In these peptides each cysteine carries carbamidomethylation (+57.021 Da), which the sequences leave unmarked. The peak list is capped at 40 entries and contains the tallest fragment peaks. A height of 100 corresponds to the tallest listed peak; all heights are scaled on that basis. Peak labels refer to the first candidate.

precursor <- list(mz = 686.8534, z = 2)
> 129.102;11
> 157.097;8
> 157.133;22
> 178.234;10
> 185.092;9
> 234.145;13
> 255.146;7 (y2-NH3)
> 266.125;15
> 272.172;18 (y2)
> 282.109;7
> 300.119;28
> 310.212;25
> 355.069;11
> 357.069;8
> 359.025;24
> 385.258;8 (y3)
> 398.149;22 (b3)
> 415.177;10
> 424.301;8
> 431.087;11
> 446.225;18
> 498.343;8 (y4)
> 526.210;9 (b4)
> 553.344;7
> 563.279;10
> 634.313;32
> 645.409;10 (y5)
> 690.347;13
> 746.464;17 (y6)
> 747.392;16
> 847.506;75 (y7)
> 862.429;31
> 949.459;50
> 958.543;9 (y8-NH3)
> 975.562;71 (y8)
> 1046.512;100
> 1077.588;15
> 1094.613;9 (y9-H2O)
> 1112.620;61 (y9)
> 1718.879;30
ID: MEHQTTFIIPR 0.99
Mods: none
Precursor error: -3.4 ppm
Explained intensity: 38%
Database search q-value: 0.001
From protein: tRNA (Guanine-N(7)-)-methyltransferase non-catalytic subunit wuho (LOC113500666, A0A7E5W9K8)
Protein's organism: Trichoplusia ni
Measured neutral mass: 1371.692 Da

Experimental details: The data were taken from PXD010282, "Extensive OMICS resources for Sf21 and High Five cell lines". Species listed for the study: Spodoptera frugiperda and Trichoplusia ni. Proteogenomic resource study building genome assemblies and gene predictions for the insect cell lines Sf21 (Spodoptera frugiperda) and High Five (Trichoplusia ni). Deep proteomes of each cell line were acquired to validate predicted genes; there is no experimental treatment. Recorded for this sample: strain: High Five; material: cells; extract: tryptic peptides, high pH reversed-phase prefractionated; method: MaxQuant Andromeda peak list, HCD FTMS. Digestion was done with trypsin. Note that fragments of known charge are reported as if singly charged.